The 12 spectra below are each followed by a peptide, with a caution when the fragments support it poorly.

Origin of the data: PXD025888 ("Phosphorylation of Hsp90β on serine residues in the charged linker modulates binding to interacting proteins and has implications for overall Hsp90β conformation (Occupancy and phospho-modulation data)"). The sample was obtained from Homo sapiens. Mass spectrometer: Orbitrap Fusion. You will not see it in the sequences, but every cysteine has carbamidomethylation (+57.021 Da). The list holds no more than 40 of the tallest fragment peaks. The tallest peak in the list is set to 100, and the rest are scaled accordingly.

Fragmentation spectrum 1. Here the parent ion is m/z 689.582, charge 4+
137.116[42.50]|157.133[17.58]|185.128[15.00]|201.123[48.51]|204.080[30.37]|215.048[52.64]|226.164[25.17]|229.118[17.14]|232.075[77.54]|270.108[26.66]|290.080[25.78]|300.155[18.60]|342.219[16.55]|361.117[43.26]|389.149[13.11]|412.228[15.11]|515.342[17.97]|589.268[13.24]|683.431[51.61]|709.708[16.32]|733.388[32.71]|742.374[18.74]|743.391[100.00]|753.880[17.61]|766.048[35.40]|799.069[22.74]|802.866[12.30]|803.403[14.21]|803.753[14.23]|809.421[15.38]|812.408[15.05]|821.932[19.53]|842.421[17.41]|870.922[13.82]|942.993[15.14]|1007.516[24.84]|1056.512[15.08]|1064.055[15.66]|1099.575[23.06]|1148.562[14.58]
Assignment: ACEVALEEIK(+8)AETEK(+8)QS(ph)PPHGEAK(+8)
Conf.: confident, 98%
Mods: a heavy SILAC label on K10, a heavy SILAC label on K15, phosphorylation on S17 and a heavy SILAC label on K24
Calculated monoisotopic mass: 2754.2998 Da
Backbone bonds with an ion: 10 of 23
Taxon: Homo sapiens
Peak assignments: 743.391 y7 | 232.075 b2 | 201.123 int. EV-CO | 361.117 b3 | 137.116 y1-H2O | 766.048 y20+++ | 204.080 a2 | 290.080 int. CE | 226.164 y2 | 1007.516 y18-H3PO4++ | 1099.575 y20-H3PO4++ | 799.069 y21+++ | 821.932 y15-H3PO4++ | 742.374 y19+++ | 300.155 int. EVA | 753.880 y14-H3PO4++ | 157.133 int. AL-CO | 229.118 int. EV | 1064.055 y19-H3PO4++ | 942.993 y17-H3PO4++ | 412.228 y4 | 1056.512 y18++ | 812.408 y8-H3PO4 | 185.128 int. AL | 1148.562 y20++ | 870.922 y15++ | 589.268 int. PPHGEA | 389.149 int. CEV | 802.866 y14++

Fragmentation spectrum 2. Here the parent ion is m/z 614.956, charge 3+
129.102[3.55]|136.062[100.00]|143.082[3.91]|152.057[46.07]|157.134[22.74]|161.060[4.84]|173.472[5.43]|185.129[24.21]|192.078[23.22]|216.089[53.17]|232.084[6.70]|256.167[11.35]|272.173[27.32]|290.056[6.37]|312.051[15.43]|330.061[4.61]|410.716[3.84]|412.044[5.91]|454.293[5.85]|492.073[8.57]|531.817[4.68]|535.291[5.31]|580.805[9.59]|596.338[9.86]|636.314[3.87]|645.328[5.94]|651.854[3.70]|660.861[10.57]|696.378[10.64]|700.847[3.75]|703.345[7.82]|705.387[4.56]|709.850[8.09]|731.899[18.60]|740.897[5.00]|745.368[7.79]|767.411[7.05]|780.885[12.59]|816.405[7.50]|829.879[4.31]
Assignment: LAAAEETAVS(ph)PRKS(ph)PR
Conf.: probable, 85%
Alternative assignments: LAAAEET(ph)AVSPRKS(ph)PR, unlikely, 10%
The fragments leave the site open.
Mods: phosphorylation on S10 and phosphorylation on S14
Calculated monoisotopic mass: 1841.8438 Da
Backbone bonds with an ion: 4 of 15
Taxon: Homo sapiens
Peak assignments (first sequence): 272.173 y2 | 185.129 b2 | 157.134 a2 | 780.885 y14-H3PO4++ | 256.167 b3 | 580.805 y10-H3PO4++ | 709.850 y12-H3PO4++ | 745.368 y13-H3PO4++ | 816.405 y15-H3PO4++ | 645.328 y11-H3PO4++ | 829.879 y14++ | 410.716 y6++

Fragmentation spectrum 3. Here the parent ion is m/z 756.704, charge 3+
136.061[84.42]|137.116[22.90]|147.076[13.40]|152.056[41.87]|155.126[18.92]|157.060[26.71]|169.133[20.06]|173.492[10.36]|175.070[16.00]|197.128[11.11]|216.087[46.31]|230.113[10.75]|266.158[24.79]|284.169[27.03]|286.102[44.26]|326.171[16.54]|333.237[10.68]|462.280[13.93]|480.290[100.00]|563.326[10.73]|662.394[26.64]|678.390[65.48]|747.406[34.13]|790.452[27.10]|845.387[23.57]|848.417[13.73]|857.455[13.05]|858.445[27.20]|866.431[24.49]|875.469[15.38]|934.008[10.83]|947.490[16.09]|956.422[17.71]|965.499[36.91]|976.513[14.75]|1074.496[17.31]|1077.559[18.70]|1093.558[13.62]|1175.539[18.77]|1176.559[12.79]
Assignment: SSEPVK(+8)ETVQTTQS(ph)PTPVEK(+8)
Conf.: probable, 95%
Mods: a heavy SILAC label on K6, phosphorylation on S14 and a heavy SILAC label on K20
Calculated monoisotopic mass: 2267.0905 Da
Backbone bonds with an ion: 10 of 19
Taxon: Homo sapiens
Peak assignments: 480.290 y4 | 678.390 y6 | 286.102 b3-H2O | 965.499 b9 | 284.169 y2 | 157.060 b2-H2O | 662.394 int. PVK(+8)ETV | 266.158 y2-H2O | 866.431 b8 | 845.387 y7 | 137.116 y1-H2O | 169.133 int. PV-CO | 155.126 y1 | 1175.539 y10 | 1077.559 y10-H3PO4 | 956.422 y8-NH3 | 1074.496 y9 | 326.171 int. EPV | 947.490 b9-H2O | 175.070 b2 | 875.469 y8-H3PO4 | 976.513 y9-H3PO4 | 462.280 y4-H2O | 848.417 b8-H2O | 1093.558 b10 | 147.076 a2 | 1176.559 y10 M+1 | 197.128 int. PV | 934.008 y17-H3PO4++ | 230.113 int. QT | 563.326 y5-H2O | 333.237 int. PVK(+8)

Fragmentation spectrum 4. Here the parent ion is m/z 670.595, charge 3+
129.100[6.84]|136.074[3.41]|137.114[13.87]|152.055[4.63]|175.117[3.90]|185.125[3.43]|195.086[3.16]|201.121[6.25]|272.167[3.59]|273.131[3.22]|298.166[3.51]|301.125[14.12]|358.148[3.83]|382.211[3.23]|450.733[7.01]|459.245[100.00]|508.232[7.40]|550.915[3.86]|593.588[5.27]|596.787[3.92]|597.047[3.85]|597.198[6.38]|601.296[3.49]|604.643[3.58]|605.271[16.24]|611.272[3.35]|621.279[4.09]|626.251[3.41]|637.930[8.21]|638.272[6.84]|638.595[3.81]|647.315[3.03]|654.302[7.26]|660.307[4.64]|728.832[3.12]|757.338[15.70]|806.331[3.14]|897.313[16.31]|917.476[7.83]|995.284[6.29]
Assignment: not identified

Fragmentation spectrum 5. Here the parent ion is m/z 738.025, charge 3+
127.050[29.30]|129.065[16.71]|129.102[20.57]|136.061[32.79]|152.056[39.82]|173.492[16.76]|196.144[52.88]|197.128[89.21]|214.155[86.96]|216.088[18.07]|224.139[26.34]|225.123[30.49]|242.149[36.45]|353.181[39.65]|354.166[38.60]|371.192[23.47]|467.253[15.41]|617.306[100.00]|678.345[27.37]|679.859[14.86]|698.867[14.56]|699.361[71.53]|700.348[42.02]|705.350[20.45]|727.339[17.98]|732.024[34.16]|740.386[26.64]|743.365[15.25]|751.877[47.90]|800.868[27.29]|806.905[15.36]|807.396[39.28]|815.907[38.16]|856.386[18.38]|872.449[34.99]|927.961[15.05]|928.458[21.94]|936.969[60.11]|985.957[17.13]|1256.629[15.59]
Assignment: unassigned

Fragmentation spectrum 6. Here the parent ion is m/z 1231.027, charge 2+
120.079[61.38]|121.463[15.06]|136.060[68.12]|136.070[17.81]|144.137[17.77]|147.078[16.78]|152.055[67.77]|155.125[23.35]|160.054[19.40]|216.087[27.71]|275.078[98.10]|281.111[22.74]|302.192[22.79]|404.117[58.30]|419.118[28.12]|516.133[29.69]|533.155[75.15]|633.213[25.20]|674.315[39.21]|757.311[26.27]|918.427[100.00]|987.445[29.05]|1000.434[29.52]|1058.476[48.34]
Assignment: unidentified

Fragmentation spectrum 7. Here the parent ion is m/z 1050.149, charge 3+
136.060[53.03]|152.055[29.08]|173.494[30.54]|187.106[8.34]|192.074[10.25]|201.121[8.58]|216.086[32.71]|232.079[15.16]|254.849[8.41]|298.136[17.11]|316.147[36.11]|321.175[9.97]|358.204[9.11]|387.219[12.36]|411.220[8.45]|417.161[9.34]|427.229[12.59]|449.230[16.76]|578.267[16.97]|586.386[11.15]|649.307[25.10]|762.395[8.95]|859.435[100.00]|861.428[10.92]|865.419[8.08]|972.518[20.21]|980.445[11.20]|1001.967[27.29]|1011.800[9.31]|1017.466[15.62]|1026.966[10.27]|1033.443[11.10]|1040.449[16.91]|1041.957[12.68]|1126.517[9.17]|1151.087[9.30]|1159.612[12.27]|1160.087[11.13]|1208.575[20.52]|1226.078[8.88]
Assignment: unknown

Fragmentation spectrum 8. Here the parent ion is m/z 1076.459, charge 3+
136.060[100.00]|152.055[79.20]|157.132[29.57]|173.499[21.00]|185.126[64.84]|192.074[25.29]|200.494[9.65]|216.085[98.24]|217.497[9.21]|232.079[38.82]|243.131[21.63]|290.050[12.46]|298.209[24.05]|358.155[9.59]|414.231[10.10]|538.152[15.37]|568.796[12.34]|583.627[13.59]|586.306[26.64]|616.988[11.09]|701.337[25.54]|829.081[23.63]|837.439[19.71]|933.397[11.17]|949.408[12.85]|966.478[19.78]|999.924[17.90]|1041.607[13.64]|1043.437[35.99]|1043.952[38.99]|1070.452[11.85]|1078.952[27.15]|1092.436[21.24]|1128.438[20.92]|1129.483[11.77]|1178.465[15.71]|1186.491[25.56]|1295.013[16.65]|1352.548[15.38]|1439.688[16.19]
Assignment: LALEDSENTASTNCDS(ph)SSEGLEK(+8)DTATQR(+10)
Conf.: likely, 70%
Alternative assignments: LALEDSENTASTNCDSSS(ph)EGLEK(+8)DTATQR(+10), unlikely, 10%; LALEDSENTASTNCDSS(ph)SEGLEK(+8)DTATQR(+10), unlikely, 10%; LALEDSENTAST(ph)NCDSSSEGLEK(+8)DTATQR(+10), unlikely, 5%
The fragments leave the site open.
Taxon: Homo sapiens
Peak assignments (first sequence): 185.126 b2 | 1043.952 y19-H3PO4++ M+1 | 1043.437 y19-H3PO4++ | 157.132 a2 | 1078.952 y20-H3PO4++ | 586.306 y5 | 1186.491 y22-H3PO4++ | 701.337 y6 | 298.209 b3 | 243.131 y4++ | 1092.436 y19++ | 966.478 y8 | 837.439 y7 | 999.924 y18-H3PO4++ | 1439.688 y13 | 1178.465 y21++ | 949.408 y17-H3PO4++ | 568.796 y10++ | 1070.452 precursor-H2O+++ | 1129.483 y21-H3PO4++ | 414.231 y3 | 358.155 int. LED

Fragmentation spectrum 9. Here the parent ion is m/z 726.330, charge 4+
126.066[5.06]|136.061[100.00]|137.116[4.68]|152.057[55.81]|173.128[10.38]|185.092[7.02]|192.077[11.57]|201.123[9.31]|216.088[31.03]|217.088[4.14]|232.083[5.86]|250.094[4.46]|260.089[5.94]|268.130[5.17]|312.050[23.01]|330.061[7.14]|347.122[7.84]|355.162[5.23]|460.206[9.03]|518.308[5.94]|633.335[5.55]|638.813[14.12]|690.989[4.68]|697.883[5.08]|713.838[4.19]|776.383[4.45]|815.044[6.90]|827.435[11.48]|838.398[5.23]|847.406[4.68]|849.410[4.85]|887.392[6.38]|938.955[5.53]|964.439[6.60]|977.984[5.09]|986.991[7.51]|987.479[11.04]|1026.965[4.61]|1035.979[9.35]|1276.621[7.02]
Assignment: unknown

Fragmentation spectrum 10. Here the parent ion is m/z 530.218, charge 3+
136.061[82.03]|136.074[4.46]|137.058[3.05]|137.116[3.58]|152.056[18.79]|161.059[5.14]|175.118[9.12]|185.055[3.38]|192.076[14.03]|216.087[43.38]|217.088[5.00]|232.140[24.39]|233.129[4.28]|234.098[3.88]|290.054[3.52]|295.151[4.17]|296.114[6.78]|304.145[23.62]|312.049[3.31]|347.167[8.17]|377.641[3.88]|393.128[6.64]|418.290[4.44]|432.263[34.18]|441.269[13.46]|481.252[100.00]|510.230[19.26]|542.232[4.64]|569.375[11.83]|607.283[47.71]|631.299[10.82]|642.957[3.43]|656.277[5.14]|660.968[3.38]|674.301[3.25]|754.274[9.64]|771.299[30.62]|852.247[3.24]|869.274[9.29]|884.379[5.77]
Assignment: DNGS(ph)RSGDLPYDGR
Conf.: possible, 60%
Alternative assignments: DNGSRS(ph)GDLPYDGR, unlikely, 35%
The fragments leave the site open.
Taxon: Homo sapiens
Peak assignments (first sequence): 607.283 y5 | 771.299 b8-H3PO4 | 232.140 y2 | 304.145 y5++ | 510.230 y4 | 631.299 y12-H3PO4++ | 869.274 b8 | 175.118 y1 | 347.167 y3 | 884.379 b9-H3PO4 | 656.277 b7-H3PO4 | 136.074 immonium Y | 852.247 b8-NH3

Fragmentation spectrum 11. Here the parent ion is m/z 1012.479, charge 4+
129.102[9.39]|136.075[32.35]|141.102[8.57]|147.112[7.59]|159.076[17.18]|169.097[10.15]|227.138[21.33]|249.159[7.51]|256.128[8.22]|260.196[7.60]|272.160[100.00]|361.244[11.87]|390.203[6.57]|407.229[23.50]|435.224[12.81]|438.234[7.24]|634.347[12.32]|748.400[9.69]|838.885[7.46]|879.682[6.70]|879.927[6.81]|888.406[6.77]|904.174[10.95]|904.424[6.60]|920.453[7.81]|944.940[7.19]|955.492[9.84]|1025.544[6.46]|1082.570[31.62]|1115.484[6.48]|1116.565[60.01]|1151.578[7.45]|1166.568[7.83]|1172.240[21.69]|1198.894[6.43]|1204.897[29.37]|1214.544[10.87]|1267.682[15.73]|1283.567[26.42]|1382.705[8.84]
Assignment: none found

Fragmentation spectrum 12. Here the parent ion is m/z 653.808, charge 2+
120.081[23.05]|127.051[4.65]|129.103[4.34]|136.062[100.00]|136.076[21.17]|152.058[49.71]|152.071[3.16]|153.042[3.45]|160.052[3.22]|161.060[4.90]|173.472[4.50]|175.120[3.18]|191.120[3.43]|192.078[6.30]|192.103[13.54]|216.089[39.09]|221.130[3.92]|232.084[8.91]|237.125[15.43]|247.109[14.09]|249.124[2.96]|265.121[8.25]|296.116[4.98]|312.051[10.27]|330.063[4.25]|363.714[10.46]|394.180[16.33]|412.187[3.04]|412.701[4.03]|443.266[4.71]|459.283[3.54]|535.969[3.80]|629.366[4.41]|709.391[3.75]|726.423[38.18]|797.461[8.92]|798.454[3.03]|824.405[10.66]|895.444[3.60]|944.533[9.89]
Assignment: YTFAPSVS(ph)LNK
Conf.: likely, 75%
Alternative assignments: YTFAPS(ph)VSLNK, unlikely, 20%
The fragments leave the site open.
Taxon: Homo sapiens
Peak assignments (first sequence): 726.423 y7-H3PO4 | 120.081 immonium F | 136.076 immonium Y | 394.180 b3-H2O | 237.125 a2 | 247.109 b2-H2O | 824.405 y7 | 363.714 y7-H3PO4++ | 944.533 y9-H3PO4 | 797.461 y8-H3PO4 | 265.121 b2 | 443.266 y4-H3PO4 | 629.366 y6-H3PO4 | 129.103 y1-H2O | 412.701 y7++ | 221.130 int. TF-CO | 895.444 y8 | 412.187 b3 | 798.454 y8-H3PO4 M+1 | 249.124 int. TF